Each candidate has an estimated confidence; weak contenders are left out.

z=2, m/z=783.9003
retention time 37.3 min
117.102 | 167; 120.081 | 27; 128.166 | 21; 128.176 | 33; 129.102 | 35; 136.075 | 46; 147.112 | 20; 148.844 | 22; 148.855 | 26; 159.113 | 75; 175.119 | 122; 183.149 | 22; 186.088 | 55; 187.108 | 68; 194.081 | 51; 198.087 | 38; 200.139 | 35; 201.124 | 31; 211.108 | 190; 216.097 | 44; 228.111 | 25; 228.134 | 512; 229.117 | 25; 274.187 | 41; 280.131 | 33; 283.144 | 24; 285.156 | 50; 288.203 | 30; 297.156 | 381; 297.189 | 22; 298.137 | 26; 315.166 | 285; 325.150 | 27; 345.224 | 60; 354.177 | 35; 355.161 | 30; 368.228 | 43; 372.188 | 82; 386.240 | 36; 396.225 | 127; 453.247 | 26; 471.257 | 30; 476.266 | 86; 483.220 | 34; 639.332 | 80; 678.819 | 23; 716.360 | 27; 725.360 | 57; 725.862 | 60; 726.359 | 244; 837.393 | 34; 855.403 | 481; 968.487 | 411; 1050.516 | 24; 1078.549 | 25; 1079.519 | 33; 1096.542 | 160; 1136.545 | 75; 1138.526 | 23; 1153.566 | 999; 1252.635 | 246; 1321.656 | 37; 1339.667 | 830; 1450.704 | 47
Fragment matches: y1 +R = 175.119; y2 +V = 274.187; y3 +A = 345.224; y4 +M = 476.266; y5 +Y = 639.332; y6 +S = 726.359; y7 +E = 855.403; y8 +I = 968.487; y9 +Q = 1096.542; y10 +G = 1153.566; y11 +V = 1252.635; y12 +S = 1339.667; b2 +VQ = 228.134; b3 +S = 315.166; b5 +VG = 471.257; y7-H2O = 837.393; y9-NH3 = 1079.519; y10-NH3 = 1136.545; y12-H2O = 1321.656; y13-NH3 = 1450.704; y13-H2O 2+ = 725.360; b2-NH3 = 211.108; b3-H2O = 297.156; b3-NH3 = 298.137; b4-H2O = 396.225; b5-H2O = 453.247; a2 = 200.139; internal-SV-CO = 159.113; internal-GQ = 186.088; internal-SV = 187.108; internal-QS-H2O = 198.087; internal-QS = 216.097; internal-VGQ = 285.156; internal-QSVG = 372.188; imm(Y) = 136.075; y13-H2O 2+ iso1 = 725.862
Sequence: VQSVGQIESYMAVR
Probability: 99%
Elemental formula: C67H111N19O22S
Precursor mass error: -0.7 ppm
Explained intensity: 87%
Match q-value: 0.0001
Source protein: U3 small nucleolar RNA-associated protein NOL7 (Nol7, Q9D7Z3)
Species: Mus musculus
Measured neutral mass: 1565.786 Da

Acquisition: Species of origin: Mus musculus. Experimental condition: strain: B16F10; material: cells; genotype: stable expression of TurboID-MFN2; extract: streptavidin pull-down of biotinylated proteins. The proteins had been digested by trypsin. How were the spectra acquired? On Q Exactive, using HCD.